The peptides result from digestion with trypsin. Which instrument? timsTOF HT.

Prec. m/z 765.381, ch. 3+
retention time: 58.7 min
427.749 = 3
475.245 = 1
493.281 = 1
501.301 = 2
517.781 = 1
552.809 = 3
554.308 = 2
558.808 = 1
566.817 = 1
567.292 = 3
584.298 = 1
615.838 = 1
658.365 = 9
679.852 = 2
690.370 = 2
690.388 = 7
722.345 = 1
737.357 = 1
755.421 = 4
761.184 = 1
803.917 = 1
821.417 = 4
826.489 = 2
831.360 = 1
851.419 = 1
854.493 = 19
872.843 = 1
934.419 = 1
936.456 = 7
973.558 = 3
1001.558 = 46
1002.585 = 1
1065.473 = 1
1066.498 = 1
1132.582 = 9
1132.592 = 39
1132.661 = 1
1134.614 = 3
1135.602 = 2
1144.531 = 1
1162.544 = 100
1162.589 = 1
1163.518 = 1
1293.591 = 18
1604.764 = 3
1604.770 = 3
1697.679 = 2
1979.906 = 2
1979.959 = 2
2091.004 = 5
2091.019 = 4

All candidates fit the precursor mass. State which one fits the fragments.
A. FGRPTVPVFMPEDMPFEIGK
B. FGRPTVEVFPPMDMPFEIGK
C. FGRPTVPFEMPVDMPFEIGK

Selected: A, FGRPTVPVFMPEDMPFEIGK. Matched b and y ions by option: 17 for A, 9 for B and 12 for C.

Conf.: 0.99
Annotated peaks: 690.388 [y6], 821.417 [y7], 936.456 [y8], 1065.473 [y9], 1162.544 [y10], 1293.591 [y11], 658.365 [b6], 755.421 [b7], 854.493 [b8], 427.749 [b8++], 1001.558 [b9], 1132.592 [b10], 679.852 [b12++], 737.357 [b13++], 1604.764 [b14], 851.419 [b15++], 2091.004 [b18], 1144.531 [y10-H2O], 826.489 [a8], 973.558 [a9]